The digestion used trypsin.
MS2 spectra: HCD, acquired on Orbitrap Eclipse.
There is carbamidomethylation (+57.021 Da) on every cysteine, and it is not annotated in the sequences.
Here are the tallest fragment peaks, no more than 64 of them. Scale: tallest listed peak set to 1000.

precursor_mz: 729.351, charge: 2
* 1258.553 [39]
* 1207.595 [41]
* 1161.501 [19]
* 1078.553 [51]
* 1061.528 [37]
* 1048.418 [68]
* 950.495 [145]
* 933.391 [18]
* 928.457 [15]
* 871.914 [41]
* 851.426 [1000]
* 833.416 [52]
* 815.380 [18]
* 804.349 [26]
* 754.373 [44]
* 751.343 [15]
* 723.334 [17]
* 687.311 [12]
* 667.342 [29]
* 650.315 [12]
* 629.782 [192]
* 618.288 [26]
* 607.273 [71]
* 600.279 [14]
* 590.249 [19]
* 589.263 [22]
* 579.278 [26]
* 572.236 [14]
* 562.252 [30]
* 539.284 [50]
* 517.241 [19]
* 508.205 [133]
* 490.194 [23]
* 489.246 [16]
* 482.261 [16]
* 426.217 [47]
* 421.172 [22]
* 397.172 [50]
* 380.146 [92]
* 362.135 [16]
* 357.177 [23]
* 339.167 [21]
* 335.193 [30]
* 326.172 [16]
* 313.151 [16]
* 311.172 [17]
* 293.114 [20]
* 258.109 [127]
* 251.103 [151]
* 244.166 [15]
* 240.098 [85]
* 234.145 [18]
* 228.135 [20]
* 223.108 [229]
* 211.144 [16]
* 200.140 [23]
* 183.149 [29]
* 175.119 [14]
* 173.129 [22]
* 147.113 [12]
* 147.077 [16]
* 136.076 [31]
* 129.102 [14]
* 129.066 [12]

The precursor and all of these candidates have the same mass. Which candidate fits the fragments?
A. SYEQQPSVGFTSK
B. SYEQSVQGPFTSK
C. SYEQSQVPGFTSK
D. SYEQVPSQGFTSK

D = SYEQVPSQGFTSK. In terms of matched b and y ions, the counts are 11 for A, 10 for B, 11 for C and 16 for D.

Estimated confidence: 0.99
Ion assignments: y1 147.113; y2 234.145; y3 335.193; y4 482.261; y5 539.284; y6 667.342; y7 754.373; y8 851.426; y8 2+ 426.217; y9 950.495; y10 1078.553; y11 1207.595; b2 251.103; b3 380.146; b4 508.205; b5 607.273; y1-H2O 129.102; y6-NH3 650.315; y8-H2O 833.416; y10-NH3 1061.528; b3-H2O 362.135; b4-H2O 490.194; b5-H2O 589.263; b5-NH3 590.249; a2 223.108; a5 579.278; int. QV-CO 200.140; int. QV 228.135; int. EQ-H2O 240.098; int. EQ 258.109; int. YE 293.114; int. PSQ 313.151; int. EQV-H2O 339.167; int. EQV 357.177; int. YEQ 421.172; int. PSQGF 517.241; Y immonium 136.076
Probable second peptide in the scan: SIPLDEGEDEAQR [z=2] - y1 175.119; y5 618.288; y7 804.349; y8 933.391; y9 1048.418; y10 1161.501; y11 1258.553